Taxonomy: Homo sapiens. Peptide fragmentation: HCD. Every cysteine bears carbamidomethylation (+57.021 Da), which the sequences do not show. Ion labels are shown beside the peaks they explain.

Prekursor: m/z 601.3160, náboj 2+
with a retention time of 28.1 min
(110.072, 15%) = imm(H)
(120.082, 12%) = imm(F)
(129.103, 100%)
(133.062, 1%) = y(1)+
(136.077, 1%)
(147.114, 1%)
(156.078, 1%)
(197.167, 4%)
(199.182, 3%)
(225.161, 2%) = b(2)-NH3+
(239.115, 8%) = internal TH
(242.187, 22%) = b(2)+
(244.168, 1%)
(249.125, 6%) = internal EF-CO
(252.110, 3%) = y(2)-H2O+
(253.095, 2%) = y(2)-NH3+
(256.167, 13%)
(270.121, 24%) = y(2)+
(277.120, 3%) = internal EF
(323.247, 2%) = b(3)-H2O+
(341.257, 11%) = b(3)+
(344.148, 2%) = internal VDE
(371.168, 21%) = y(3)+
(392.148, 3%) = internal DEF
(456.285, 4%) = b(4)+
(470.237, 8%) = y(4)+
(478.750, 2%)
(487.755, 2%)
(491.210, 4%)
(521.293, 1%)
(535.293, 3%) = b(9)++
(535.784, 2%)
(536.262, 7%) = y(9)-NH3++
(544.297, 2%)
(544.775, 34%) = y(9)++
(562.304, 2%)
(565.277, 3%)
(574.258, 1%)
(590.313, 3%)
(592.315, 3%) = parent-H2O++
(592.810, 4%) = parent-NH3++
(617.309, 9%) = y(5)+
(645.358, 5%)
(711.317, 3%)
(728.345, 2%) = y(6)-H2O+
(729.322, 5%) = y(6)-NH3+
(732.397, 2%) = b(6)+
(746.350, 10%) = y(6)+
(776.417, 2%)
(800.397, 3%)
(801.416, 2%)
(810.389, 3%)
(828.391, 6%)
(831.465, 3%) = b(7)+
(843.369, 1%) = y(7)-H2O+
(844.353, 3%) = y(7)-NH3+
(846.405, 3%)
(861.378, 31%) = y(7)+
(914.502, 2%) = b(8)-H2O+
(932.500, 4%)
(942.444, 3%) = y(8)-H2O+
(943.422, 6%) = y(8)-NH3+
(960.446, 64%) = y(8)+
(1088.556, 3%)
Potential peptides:
  IKVDEFVTHN: high, 99%
Calculated mass: 1200.6139 Da; Precursor error: +3.0 ppm; Bonds covered: 9 of 9; Taxon: Homo sapiens; Neutral mass: 1200.617 Da; Residues whose order the peaks leave open: none